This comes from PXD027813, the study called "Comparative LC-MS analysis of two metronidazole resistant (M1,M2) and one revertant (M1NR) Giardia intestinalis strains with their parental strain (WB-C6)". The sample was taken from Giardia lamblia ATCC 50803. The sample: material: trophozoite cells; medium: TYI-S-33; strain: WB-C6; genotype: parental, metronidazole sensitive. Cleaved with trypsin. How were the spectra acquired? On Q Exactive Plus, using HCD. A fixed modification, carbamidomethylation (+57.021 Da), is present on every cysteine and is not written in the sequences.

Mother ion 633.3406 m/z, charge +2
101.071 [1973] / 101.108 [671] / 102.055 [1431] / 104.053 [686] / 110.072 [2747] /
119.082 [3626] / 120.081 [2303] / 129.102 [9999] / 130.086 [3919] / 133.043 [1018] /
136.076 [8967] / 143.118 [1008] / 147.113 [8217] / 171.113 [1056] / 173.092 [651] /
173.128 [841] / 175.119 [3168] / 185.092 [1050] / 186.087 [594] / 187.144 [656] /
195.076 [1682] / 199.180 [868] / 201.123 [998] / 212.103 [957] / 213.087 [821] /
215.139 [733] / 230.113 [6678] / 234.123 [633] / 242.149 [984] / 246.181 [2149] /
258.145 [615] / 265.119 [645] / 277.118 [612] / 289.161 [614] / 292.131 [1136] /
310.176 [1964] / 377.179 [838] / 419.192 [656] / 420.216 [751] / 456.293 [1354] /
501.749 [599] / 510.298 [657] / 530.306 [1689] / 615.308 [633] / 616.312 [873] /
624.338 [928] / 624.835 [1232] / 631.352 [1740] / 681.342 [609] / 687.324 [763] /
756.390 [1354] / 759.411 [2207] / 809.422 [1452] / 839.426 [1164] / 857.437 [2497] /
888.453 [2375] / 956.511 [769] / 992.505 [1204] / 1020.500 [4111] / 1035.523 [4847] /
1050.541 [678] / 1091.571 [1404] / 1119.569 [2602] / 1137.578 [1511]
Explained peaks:
Imm-Q 101.071
a1 101.108
Imm-E 102.055
y1-H2O 129.102
y1-NH3 130.086
Imm-Y 136.076
y1 147.113
y2 310.176
precursor-H2O²⁺ 624.338
precursor-H2O²⁺+i 624.835
y5 681.342
b8 956.511
y8 1050.541
a9 1091.571
b9 1119.569
y9 1137.578
Candidate sequences:
1. KSLQQLEEYK (prob. 85%)
2. LREEVETYVK (prob. 5%)
Mods: none; Precursor error: +0.3 ppm; Share of listed intensity explained: 40%; Bond coverage: 5 of 9; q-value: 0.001; Source protein: 40S ribosomal protein S6 (GL50803_0014620, A8B6L8); Position in protein: 216-225; Organism: Giardia intestinalis; Order taken from the database: L3-Q5, L6-E8
Probable co-eluting peptide: TQFEQTGALNR, 2+, precursor 632.82. Ions: y1 175.119, b2 230.113, y2 289.161, b3 377.179, y5 530.306, y6 631.352, y7 759.411, y8 888.453, y9 1035.523